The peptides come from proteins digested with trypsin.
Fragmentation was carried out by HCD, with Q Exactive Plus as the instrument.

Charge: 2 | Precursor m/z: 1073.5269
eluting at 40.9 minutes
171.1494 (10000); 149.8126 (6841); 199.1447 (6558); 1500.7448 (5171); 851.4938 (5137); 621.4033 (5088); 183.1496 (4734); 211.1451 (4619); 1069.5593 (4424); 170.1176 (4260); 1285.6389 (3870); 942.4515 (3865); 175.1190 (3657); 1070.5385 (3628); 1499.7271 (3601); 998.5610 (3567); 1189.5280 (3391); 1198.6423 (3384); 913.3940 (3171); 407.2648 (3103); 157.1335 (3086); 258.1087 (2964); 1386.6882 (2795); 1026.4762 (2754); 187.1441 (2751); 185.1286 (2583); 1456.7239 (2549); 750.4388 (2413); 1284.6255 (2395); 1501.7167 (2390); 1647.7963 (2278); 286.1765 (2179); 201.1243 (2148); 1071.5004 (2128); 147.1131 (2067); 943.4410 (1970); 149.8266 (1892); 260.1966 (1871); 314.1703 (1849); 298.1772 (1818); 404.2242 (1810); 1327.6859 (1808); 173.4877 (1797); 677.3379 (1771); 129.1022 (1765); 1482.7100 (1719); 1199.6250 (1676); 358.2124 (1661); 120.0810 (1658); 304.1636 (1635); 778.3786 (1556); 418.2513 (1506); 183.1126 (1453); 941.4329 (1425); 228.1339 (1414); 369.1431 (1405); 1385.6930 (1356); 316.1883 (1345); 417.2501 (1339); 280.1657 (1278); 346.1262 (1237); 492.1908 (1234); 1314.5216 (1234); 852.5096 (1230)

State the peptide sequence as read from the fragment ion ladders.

The neutral mass is 2145.039 Da for the 2+ precursor at m/z 1073.5269.

y series from the C-terminal end, starting value H2O + H+ (19.018):
y1 147.1131: +128.0953 = K
y2 260.1966: +113.0835 = L/I
y3 407.2648: +147.0682 = F
y? 621.4033: +214.1385 = a gap, perhaps L/I + T
y? 750.4388: +129.0355 = E
y? 851.4938: +101.0550 = T
y? 998.5610: +147.0672 = F
y? 1198.6423: +200.0813 = a gap, perhaps A + E
y? 1327.6859: +129.0436 = E
y? 1456.7239: +129.0380 = E
Last y ion to whole peptide (MH+): 689.32 = a gap, left open

b ions in order from the N-terminus, measured from a proton (1.007):
b2 199.1447: +198.1374 = a mass that would fit V + V
b3 286.1765: +87.0318 = S

Joining the ladders at b 286.1765 and y 1456.7239: 404.15 = a gap, left open

Combined: <gap 198.1374>S<gap 404.15>EE<gap 200.0813>FTE<gap 214.1385>FLK. These steps give only the mass of each gap. Each L may be isoleucine.

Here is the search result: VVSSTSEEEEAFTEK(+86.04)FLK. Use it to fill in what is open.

198.1374 Da is VV, whose residues add up to 198.137.
404.15 Da is STSE, whose residues add up to 404.154.
200.0813 Da is EA, whose residues add up to 200.080.
214.1385 Da is K(+86.04), whose residues add up to 214.132.
Total: 2145.037 Da calculated, 2145.039 Da from the precursor.

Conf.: 0.90
Peak assignments:
* 120.0810 = Imm-F
* 129.1022 = y1-H2O
* 147.1131 = y1
* 171.1494 = a2
* 199.1447 = b2
* 260.1966 = y2
* 286.1765 = b3
* 346.1262 = internal-SEE
* 407.2648 = y3
* 621.4033 = y4
* 750.4388 = y5
* 851.4938 = y6
* 998.5610 = y7
* 1198.6423 = y9
* 1327.6859 = y10
* 1456.7239 = y11